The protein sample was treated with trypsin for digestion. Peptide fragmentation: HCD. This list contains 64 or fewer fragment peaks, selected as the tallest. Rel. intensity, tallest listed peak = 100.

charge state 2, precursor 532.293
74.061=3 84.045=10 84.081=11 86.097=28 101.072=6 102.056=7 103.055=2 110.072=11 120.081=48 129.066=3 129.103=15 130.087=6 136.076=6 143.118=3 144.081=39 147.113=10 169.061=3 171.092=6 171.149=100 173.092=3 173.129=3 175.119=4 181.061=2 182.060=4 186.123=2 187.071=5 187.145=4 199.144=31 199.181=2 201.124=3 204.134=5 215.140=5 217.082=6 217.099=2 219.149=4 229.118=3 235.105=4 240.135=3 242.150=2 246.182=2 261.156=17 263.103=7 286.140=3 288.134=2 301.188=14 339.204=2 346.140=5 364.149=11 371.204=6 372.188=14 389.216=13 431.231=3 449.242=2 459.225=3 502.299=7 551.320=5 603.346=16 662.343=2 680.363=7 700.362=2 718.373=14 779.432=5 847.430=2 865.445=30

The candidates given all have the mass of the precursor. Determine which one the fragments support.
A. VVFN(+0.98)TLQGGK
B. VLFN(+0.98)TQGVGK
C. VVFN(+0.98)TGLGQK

A

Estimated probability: 99%
Peak annotations: 74.061 (imm. T), 84.045 (imm. Q-NH3), 84.081 (imm. K-NH3), 86.097 (imm. L/I), 101.072 (imm. Q), 120.081 (imm. F), 129.103 (y(1)-H2O), 130.087 (y(1)-NH3), 147.113 (y(1)), 171.149 (a(2)), 186.123 (y(2)-H2O), 187.145 (int. TL-CO), 199.144 (b(2)), 204.134 (y(2)), 215.140 (int. TL), 217.082 (int. N(+0.98)T), 242.150 (int. LQ), 261.156 (y(3)), 263.103 (int. FN(+0.98)), 346.140 (int. FN(+0.98)T-H2O), 364.149 (int. FN(+0.98)T), 371.204 (y(4)-H2O), 372.188 (y(4)-NH3), 389.216 (y(4)), 502.299 (y(5)), 603.346 (y(6)), 700.362 (y(7)-H2O), 718.373 (y(7)), 847.430 (y(8)-H2O), 865.445 (y(8))